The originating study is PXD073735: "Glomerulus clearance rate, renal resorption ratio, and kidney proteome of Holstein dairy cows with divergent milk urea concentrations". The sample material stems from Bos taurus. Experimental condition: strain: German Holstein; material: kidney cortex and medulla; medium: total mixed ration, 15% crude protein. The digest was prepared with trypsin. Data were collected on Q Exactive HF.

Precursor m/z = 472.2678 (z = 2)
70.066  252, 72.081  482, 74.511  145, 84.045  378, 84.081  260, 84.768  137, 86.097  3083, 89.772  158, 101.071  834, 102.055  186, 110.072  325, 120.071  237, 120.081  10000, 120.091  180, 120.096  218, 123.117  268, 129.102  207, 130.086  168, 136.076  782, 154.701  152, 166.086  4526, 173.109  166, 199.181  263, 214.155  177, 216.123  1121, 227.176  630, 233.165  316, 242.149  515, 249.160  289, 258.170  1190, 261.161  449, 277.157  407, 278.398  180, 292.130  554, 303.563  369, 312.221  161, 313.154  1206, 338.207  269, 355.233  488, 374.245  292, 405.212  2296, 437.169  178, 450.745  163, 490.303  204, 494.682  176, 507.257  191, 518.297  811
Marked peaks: 166.09 [y1] | 313.15 [y2] | 277.16 [b2] | 405.21 [b3] | 518.30 [b4] | 249.16 [a2] | 490.30 [a4] | 199.18 [LL-CO internal] | 214.16 [QL-CO internal] | 227.18 [LL internal] | 233.17 [LF-CO internal] | 242.15 [QL internal] | 261.16 [LF internal] | 292.13 [YQ internal] | 355.23 [QLL internal] | 374.25 [LLF internal] | 84.05 [Imm-Q-NH3] | 86.10 [Imm-L/I] | 101.07 [Imm-Q] | 120.08 [Imm-F] | 136.08 [Imm-Y]
Top candidate: LYQLLFF
Posterior probability: 90%
Close rivals: nothing close
Chemical formula: C50H70N8O10
Precursor mass error: -0.5 ppm
Explained intensity: 79%
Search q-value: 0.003
Organism: Bos taurus
Termini: one end was not made by the enzyme
Order taken from the database: L1-Y2